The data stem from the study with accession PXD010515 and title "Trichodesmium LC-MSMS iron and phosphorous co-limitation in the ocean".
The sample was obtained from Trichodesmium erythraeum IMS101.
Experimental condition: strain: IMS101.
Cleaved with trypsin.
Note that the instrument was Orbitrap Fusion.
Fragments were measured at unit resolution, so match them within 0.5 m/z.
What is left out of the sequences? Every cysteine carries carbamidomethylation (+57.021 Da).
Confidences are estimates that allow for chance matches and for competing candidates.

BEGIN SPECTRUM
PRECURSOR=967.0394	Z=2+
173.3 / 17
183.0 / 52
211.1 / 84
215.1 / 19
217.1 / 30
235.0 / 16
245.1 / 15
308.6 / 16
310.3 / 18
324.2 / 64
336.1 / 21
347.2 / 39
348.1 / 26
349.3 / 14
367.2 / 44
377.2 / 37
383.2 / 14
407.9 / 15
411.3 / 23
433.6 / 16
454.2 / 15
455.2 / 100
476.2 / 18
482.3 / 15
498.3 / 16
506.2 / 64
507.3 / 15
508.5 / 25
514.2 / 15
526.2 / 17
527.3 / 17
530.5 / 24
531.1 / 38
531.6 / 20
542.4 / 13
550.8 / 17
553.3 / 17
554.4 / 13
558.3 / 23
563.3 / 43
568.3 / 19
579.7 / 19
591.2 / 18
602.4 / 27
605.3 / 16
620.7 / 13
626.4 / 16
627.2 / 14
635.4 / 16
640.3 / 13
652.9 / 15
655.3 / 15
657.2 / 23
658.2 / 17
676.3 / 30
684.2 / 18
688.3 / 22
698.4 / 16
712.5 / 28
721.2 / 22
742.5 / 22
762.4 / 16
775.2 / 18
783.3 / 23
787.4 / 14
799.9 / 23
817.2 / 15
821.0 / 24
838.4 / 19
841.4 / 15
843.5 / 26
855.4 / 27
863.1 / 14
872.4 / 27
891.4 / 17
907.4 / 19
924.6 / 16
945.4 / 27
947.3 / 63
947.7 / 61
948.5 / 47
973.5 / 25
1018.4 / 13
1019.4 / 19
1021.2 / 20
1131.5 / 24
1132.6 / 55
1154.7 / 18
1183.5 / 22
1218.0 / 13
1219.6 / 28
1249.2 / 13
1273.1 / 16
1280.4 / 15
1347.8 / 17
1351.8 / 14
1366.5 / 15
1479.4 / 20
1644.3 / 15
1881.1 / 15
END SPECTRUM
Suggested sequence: MLPIIFSLAGTILSEAEK - very strong, 99%
PTMs: none | Calculated monoisotopic mass: 1932.0642 Da | Error: +0.0 ppm | Matched intensity: 20% | Bonds covered: 10 of 17 | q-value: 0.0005 | Residues whose order the peaks leave open: M1-L2, P3-I4, F6-S7, G10-I12, A16-K18
Peak assignments: 347.2 (y(3)) | 476.2 (y(4)) | 563.3 (y(5)) | 676.3 (y(6)) | 947.3 (y(9)) | 1018.4 (y(10)) | 1131.5 (y(11)) | 245.1 (b(2)) | 455.2 (b(4)) | 568.3 (b(5)) | 872.4 (y(8)-H2O) | 324.2 (b(3)-H2O) | 217.1 (a(2))